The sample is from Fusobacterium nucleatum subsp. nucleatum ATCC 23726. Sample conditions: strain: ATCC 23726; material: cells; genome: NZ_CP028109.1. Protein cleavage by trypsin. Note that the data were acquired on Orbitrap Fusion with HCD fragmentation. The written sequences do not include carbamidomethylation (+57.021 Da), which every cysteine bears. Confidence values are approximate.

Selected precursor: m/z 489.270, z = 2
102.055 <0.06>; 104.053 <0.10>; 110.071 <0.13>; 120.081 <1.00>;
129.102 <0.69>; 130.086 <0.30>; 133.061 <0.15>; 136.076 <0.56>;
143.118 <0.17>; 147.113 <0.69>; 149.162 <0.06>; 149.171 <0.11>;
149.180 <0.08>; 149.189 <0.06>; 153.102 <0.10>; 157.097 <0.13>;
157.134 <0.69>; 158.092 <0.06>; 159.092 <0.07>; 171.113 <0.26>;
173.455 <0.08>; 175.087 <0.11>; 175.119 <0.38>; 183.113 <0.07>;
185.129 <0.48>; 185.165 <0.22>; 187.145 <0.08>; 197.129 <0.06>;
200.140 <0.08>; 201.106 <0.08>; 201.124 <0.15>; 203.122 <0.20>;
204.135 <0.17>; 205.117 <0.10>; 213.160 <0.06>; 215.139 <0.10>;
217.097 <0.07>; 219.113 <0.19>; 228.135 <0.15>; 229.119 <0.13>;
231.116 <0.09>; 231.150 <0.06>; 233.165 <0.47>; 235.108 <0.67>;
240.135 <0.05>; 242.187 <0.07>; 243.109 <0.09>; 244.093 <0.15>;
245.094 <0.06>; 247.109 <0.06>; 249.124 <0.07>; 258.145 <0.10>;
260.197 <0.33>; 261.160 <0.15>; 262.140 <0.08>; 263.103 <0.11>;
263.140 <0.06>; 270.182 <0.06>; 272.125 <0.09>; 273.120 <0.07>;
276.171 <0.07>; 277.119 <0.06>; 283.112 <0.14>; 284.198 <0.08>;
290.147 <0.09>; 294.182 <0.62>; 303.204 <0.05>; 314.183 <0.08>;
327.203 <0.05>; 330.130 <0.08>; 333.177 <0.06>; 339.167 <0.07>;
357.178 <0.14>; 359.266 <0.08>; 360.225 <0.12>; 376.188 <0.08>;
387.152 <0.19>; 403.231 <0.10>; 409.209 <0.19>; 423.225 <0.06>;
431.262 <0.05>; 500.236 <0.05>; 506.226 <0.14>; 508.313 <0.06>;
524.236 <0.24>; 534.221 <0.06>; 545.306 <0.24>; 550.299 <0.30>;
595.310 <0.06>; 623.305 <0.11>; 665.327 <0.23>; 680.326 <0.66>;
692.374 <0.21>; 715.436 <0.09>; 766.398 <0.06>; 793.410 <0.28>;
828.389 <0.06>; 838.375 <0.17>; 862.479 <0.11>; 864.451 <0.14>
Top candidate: LAIGVDDFK
Probability correct: 99%
Also possible: nothing close
Backbone bonds with an ion: 8 of 8
Source protein: AAA-ATPase-like domain-containing protein (HMPREF0397_0320, D5RAT5)
Protein positions: 4-12
Organism: Fusobacterium nucleatum
Order not shown by the fragments: none
Identified fragments: 120.081 = immonium F | 129.102 = y1-H2O | 130.086 = y1-NH3 | 147.113 = y1 | 157.134 = a2 | 185.129 = b2 | 270.182 = internal IGV | 272.125 = internal GVD | 276.171 = y2-H2O | 294.182 = y2 | 330.130 = internal VDD | 387.152 = internal GVDD | 409.209 = y3 | 506.226 = y4-H2O | 524.236 = y4 | 623.305 = y5 | 680.326 = y6 | 793.410 = y7 | 864.451 = y8